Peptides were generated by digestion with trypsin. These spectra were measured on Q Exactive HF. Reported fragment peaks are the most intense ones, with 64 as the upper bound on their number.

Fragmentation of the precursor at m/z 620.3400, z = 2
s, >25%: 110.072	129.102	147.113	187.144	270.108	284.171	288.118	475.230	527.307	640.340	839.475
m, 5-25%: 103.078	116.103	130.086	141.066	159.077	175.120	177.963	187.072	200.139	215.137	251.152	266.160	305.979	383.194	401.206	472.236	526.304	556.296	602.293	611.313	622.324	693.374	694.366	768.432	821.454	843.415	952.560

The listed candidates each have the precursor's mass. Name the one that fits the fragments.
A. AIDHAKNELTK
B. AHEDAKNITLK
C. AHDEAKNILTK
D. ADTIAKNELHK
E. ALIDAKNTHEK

Chosen: D (ADTIAKNELHK). Ion matches (b and y): 1 for A, 1 for B, 1 for C, 13 for D and 1 for E.

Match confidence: secure
Ion assignments: 147.113 -> y1 | 284.171 -> y2 | 526.304 -> y4 | 640.340 -> y5 | 768.432 -> y6 | 839.475 -> y7 | 952.560 -> y8 | 527.307 -> y9(2+) | 187.072 -> b2 | 288.118 -> b3 | 401.206 -> b4 | 472.236 -> b5 | 843.415 -> b8 | 129.102 -> y1-H2O | 130.086 -> y1-NH3 | 266.160 -> y2-H2O | 622.324 -> y5-H2O | 821.454 -> y7-H2O | 270.108 -> b3-H2O | 383.194 -> b4-H2O | 159.077 -> a2 | 187.144 -> TI-CO internal | 200.139 -> AK internal | 215.137 -> TI internal | 251.152 -> LH internal | 110.072 -> imm. H